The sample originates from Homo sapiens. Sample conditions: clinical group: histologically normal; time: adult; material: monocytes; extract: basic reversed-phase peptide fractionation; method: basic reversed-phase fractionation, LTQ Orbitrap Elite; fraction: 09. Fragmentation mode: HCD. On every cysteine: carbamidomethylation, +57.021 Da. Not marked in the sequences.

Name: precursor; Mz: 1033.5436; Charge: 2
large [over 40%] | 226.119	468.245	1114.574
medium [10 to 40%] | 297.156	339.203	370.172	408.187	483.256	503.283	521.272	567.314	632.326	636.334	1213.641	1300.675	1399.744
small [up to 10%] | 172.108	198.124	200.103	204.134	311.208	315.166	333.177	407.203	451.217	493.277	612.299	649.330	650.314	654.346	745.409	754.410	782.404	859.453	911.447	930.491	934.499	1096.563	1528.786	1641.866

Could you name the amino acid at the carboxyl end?
Lysine (K).

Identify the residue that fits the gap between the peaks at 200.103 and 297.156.
Subtraction gives 97.053, which matches the residue mass of proline (P) (97.053).

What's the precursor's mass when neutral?
The value is 2065.073 Da, the product of (m/z − 1.00728) and 2.

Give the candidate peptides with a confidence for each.
QAPQLEVSVPSANIEGLEGK (secure, 99%)

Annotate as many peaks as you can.
y11 = 1114.57; internal PQ = 226.12; internal PQLE = 468.25; internal PQL = 339.20; y5 = 503.28; b4-NH3 = 408.19; y13 = 1300.68; y6 = 632.33; internal PQLEV = 567.31; b5-NH3 = 521.27; y14 = 1399.74; internal PSAN = 370.17; y12 = 1213.64; b3 = 297.16; internal PSANI = 483.26; y2 = 204.13; y15 = 1528.79; y7 = 745.41; internal PSANIE = 612.30; y8 = 859.45; y11-H2O = 1096.56; y3-H2O = 315.17; internal PQ-CO = 198.12; b6-NH3 = 650.31; b6-H2O = 649.33; a2 = 172.11; internal PQLEVS = 654.35; b9-H2O = 934.50; y3 = 333.18; y9 = 930.49; b4-H2O = 407.20; b2 = 200.10; y16 = 1641.87

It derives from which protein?
Neuroblast differentiation-associated protein AHNAK (AHNAK, Q09666), residues 350 to 369.

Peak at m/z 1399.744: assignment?
Peak m/z 1399.744 -> y14: the last 14 residues (VSVPSANIEGLEGK), charge 1+.